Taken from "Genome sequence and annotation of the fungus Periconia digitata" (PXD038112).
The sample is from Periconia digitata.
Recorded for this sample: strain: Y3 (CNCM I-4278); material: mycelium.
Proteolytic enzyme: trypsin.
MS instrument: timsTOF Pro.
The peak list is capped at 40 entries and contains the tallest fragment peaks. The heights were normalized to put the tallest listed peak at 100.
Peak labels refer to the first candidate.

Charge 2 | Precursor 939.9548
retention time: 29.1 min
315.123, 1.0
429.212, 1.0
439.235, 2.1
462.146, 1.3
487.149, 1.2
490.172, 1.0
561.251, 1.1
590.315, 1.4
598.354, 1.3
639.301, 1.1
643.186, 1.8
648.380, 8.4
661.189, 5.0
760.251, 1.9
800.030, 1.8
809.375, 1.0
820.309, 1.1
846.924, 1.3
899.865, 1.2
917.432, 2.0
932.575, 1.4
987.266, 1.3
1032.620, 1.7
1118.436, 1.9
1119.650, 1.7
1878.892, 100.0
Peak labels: 648.380 = y6 | 1032.620 = y10 | 1119.650 = y11 | 846.924 = y16++ | 661.189 = b6 | 760.251 = b7 | 1118.436 = b11 | 643.186 = b6-H2O | 1878.892 = p
Interpretation: GEDDEDVSTGILPIKPGH 0.90
Calculated monoisotopic mass: 1877.9007 Da; Mass error: -3.0 ppm; Matched intensity: 85%; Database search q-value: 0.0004; From protein: Alpha-mannosidase (PDIGIT_LOCUS5178, A0A9W4UB66); Termini: one end was not made by the enzyme; Stretches of unproven order: G1-E2, D3-D6, T9-I11, P13-H18